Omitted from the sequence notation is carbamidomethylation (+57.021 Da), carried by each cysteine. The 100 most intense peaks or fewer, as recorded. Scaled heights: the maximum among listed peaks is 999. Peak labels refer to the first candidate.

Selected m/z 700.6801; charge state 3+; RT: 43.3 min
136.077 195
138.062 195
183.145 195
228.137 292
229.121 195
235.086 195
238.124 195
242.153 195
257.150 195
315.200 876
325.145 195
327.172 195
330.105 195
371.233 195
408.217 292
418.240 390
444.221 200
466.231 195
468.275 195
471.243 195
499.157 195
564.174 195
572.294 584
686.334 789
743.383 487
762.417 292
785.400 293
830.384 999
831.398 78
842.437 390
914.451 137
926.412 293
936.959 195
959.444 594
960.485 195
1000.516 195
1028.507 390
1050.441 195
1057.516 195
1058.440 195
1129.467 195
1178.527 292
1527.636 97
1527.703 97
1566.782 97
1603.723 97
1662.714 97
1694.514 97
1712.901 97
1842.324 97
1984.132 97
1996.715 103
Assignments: 315.200 is y3, 572.294 is y6, 686.334 is y7, 743.383 is y8, 830.384 is y9, 959.444 is y10, 936.959 is y19^2, 228.137 is b2, 842.437 is b8, 1028.507 is b10
Top candidate: INPIVM[+15.9949]SAGELESGNAGEPAK
Assignment confidence: high
Modifications: oxidation on M6 | Formula: C88H146N24O33S | Monoisotopic mass: 2099.0205 Da | Matched intensity: 42% | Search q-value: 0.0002 | Observed mass: 2099.018 Da

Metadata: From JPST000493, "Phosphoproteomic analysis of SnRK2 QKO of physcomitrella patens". Experimental condition: organism: Physcomitrella patens. The sample was digested using trypsin. Measurements were performed with TripleTOF 5600 as the instrument.